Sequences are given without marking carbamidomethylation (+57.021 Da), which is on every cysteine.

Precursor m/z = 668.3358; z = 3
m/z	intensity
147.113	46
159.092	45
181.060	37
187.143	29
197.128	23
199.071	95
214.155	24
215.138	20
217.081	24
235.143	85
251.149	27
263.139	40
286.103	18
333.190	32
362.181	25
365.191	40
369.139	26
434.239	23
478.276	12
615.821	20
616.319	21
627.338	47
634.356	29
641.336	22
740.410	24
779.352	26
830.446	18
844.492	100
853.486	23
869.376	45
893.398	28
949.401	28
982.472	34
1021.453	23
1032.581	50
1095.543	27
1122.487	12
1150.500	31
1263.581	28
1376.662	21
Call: VYVQHLLEQNSEETWK (confidence 99%)
Mods: none
Formula: C90H135N23O29
Error: +3.0 ppm
Measured neutral mass: 2001.986 Da
Residues whose order the peaks leave open: V1-Y2, V3-H5, S11-E13
Labelled peaks:
147.113	46	y1
159.092	45	immonium W
181.060	37	?
187.143	29	?
197.128	23	?
199.071	95	?
214.155	24	?
215.138	20	?
217.081	24	?
235.143	85	a2
251.149	27	?
263.139	40	b2
286.103	18	?
333.190	32	y2
362.181	25	?
365.191	40	int. VQH
369.139	26	?
434.239	23	y3
478.276	12	int. VQHL
615.821	20	?
616.319	21	?
627.338	47	?
634.356	29	?
641.336	22	?
740.410	24	b6
779.352	26	y6
830.446	18	?
844.492	100	?
853.486	23	b7
869.376	45	?
893.398	28	y7
949.401	28	?
982.472	34	?
1021.453	23	y8
1032.581	50	?
1095.543	27	?
1122.487	12	?
1150.500	31	y9
1263.581	28	y10
1376.662	21	y11

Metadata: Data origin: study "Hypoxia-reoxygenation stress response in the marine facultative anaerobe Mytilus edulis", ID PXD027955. Sampled organism(s): Mytilus edulis. Recorded for this sample: material: digestive gland mitochondria; extract: phosphoprotein enrichment; treatment: normoxic control. The protease here was trypsin. Run on Q Exactive.